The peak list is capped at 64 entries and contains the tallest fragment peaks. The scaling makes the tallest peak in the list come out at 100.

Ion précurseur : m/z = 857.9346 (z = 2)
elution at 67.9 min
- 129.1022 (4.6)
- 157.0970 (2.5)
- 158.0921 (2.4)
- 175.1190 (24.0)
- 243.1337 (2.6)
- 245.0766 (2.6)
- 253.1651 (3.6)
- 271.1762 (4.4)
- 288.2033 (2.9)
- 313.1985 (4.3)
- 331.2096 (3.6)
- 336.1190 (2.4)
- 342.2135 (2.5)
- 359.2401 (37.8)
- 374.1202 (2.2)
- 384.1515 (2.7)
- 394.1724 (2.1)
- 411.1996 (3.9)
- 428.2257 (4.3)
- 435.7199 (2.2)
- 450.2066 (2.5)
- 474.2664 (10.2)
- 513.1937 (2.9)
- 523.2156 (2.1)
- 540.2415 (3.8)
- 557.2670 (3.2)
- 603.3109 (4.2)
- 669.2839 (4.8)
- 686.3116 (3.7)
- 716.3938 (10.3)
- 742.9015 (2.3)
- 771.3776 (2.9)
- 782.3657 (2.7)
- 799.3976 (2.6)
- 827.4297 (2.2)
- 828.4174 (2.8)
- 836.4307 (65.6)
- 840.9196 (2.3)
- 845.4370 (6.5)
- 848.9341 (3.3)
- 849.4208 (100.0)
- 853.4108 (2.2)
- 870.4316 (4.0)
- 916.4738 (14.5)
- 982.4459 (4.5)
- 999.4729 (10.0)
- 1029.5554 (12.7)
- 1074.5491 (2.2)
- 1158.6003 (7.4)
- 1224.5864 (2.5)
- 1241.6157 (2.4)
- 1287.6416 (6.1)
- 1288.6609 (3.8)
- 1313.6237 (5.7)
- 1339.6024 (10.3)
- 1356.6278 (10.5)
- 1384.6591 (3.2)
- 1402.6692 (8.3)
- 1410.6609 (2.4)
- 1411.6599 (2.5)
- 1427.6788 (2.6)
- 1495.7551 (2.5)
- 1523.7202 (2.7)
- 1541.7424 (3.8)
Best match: [+43.0058]-LRDEELAELEDALR, probability 99%
PTMs: carbamylation on the N-terminus
Molecular formula: C71H119N21O28
Calculated monoisotopic mass: 1713.8533 Da
Precursor mass error: +0.8 ppm
Cleavages seen: 13 of 13
Order not shown by the fragments: none
Matched peaks: [(129.1022, "a1+"), (157.0970, "b1+"), (158.0921, "y1-NH3+"), (175.1190, "y1+"), (243.1337, "internal EL"), (245.0766, "internal DE"), (271.1762, "y2-NH3+"), (288.2033, "y2+"), (313.1985, "b2+"), (342.2135, "y3-NH3+"), (359.2401, "y3+"), (374.1202, "internal DEE"), (411.1996, "b3-NH3+"), (428.2257, "b3+"), (435.7199, "b7++"), (474.2664, "y4+"), (540.2415, "b4-NH3+"), (557.2670, "b4+"), (603.3109, "y5+"), (669.2839, "b5-NH3+"), (686.3116, "b5+"), (716.3938, "y6+"), (771.3776, "y13-NH3++"), (782.3657, "b6-NH3+"), (799.3976, "b6+"), (827.4297, "y7-H2O+"), (828.4174, "y7-NH3+"), (845.4370, "y7+"), (848.9341, "parent-H2O++"), (849.4208, "parent-NH3++"), (853.4108, "b7-NH3+"), (870.4316, "b7+"), (916.4738, "y8+"), (982.4459, "b8-NH3+"), (999.4729, "b8+"), (1029.5554, "y9+"), (1158.6003, "y10+"), (1287.6416, "y11+"), (1339.6024, "b11-NH3+"), (1356.6278, "b11+"), (1384.6591, "y12-H2O+"), (1402.6692, "y12+"), (1523.7202, "b13-NH3+"), (1541.7424, "y13-NH3+")]

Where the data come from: Sample source (organism): Homo sapiens. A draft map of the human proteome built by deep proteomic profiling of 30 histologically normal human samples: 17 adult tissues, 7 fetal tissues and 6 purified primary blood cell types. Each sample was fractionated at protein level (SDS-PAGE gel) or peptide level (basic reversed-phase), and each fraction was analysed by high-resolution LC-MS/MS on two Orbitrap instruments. Recorded for this sample: clinical group: histologically normal; time: adult; material: monocytes; extract: basic reversed-phase peptide fractionation; method: basic reversed-phase fractionation, LTQ Orbitrap Elite; fraction: 22. The proteins had been digested by trypsin. The method of fragmentation was HCD.